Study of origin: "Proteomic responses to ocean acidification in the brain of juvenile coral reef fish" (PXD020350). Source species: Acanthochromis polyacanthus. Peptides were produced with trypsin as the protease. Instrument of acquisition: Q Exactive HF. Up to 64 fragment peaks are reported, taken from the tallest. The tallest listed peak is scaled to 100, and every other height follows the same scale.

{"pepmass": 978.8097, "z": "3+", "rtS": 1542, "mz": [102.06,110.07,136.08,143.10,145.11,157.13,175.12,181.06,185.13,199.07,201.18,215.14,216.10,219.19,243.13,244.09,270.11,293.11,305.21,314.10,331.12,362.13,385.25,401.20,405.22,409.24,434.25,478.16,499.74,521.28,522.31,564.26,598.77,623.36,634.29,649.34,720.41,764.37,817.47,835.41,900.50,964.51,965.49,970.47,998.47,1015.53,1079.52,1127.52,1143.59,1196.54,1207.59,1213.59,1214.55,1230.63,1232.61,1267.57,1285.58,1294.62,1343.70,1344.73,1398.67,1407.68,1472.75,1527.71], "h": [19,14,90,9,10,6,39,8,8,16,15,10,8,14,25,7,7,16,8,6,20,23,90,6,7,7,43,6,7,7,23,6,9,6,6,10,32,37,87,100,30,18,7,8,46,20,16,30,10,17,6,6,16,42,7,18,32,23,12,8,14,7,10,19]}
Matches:
1. (+304.21)-ESQDAYESALEISQDM(+15.99)PPTHPIR [99%]
Chemical formula: C118[13C]7H196N33[15N]O45S | Calculated mass: 2933.4020 Da | Matched intensity: 86% | Bond coverage: 21 of 22 | Source protein: 14-3-3 protein zeta-like (A0A3Q1F6K3) | Protein's organism: Acanthochromis polyacanthus
Labelled peaks:
b5 835.41
imm. Y 136.08
y3 385.25
y7 817.47
b6 998.47
b1 434.25
y11-CH4SO 1230.63
y1 175.12
b4 764.37
y6 720.41
b9 1285.58
y8-CH4SO 900.50
b7 1127.52
int LE 243.13
y4 522.31
y11 1294.62
int SQD 331.12
y9-CH4SO 1015.53
b11 1527.71
imm. E 102.06
b9-H2O 1267.57
y8 964.51
b8-H2O 1196.54
y9 1079.52
int YE 293.11
b8 1214.55
imm. H 110.07
b10 1398.67
y12-CH4SO 1343.70
y10-CH4SO 1143.59
b3 649.34
int LE-CO 215.14
y13-CH4SO 1472.75
a6 970.47
int AL 185.13
int SQ 216.10
whole tag 305.21
b2 521.28
int QD 244.09
y7++ 409.24
y10 1207.59
int AL-CO 157.13
int ESAL 401.20
y5 623.36
int SQDM(+15.99) 478.16